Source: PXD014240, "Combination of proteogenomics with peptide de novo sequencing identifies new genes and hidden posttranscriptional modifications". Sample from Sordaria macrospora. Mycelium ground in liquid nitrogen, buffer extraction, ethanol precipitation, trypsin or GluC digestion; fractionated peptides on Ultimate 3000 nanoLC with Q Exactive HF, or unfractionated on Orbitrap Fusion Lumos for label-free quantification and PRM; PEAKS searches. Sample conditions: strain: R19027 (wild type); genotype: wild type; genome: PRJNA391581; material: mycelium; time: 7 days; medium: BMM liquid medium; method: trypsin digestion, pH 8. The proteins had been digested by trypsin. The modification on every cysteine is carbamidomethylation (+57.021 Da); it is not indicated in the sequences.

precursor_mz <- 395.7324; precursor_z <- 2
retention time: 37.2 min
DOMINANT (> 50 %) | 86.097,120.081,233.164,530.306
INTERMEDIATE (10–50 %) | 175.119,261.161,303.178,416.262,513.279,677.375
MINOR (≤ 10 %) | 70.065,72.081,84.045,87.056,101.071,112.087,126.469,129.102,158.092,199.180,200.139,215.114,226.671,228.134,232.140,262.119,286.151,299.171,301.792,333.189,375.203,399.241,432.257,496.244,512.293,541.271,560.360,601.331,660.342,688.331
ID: IFGGQLR (moderate, 75%); IFGGLQR (very weak, 15%)
Observed mass: 789.450 Da
Peak identities, taking the likeliest candidate: y1 = 175.119; y3 = 416.262; y5 = 530.306; y6 = 677.375; b2 = 261.161; b4 = 375.203; y1-17 = 158.092; y3-17 = 399.241; y5-17 = 513.279; y6-17 = 660.342; a2 = 233.164; internal FGG = 262.119; internal GQL = 299.171; immonium Q-17 = 84.045; immonium L/I = 86.097; immonium Q = 101.071; immonium R-17 = 112.087; immonium F = 120.081